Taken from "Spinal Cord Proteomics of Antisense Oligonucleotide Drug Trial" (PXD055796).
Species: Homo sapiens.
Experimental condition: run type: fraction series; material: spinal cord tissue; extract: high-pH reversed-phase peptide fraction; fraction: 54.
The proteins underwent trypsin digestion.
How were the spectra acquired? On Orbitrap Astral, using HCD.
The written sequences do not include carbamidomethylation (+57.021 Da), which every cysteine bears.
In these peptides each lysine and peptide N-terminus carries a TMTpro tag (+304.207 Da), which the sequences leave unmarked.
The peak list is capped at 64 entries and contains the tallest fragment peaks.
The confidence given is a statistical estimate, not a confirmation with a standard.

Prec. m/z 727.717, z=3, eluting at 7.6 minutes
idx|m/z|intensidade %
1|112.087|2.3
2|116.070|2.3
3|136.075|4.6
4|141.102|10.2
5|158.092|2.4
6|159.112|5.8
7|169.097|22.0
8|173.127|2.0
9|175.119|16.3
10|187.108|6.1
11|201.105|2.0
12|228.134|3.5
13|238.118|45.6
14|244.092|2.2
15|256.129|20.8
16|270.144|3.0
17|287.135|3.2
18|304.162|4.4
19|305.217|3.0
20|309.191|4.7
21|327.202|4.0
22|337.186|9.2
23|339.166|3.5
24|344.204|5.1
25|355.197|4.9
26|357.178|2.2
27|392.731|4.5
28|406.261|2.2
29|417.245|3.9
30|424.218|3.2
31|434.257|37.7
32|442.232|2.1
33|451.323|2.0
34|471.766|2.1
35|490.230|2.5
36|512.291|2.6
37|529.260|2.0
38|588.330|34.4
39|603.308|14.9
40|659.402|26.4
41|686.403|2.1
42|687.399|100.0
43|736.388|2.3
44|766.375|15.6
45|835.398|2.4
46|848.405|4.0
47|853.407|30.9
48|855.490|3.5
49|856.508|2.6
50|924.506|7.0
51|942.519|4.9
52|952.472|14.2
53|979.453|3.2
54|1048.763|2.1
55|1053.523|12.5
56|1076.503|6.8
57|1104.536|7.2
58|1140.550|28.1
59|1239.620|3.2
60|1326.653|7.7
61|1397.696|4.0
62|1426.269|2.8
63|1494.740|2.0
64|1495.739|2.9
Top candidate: EPGVPASVSTVSYGELER (99%)
PTMs: only the fixed ones
Formula: C89[13C]7H154N22[15N]2O33
Monoisotopic mass: 2180.1286 Da
Bond coverage: 15 of 17
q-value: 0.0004
Species: Homo sapiens
Residues whose order the peaks leave open: P2-G3, G14-E15
Peak identities:
ion	m/z
b4	687.399
int. PAS-H2O	238.118
b1	434.257
b3	588.330
y7	853.407
y10	1140.550
a4	659.402
int. PA	169.097
int. PAS	256.129
y1	175.119
y6	766.375
y5	603.308
y8	952.472
y9	1053.523
int. PA-CO	141.102
y12	1326.653
b7-H2O	924.506
int. SV	187.108
int. SV-CO	159.112
b7	942.519
int. VPAS	355.197
imm. Y	136.075
y2	304.162
y13	1397.696
y3	417.245
b6	855.490
y11	1239.620
y2-NH3	287.135
y14 M+1	1495.739
y7-H2O	835.398
y1-NH3	158.092
imm. R-NH3	112.087
a1	406.261
int. PASVS	442.232
y4-NH3	529.260
y14	1494.740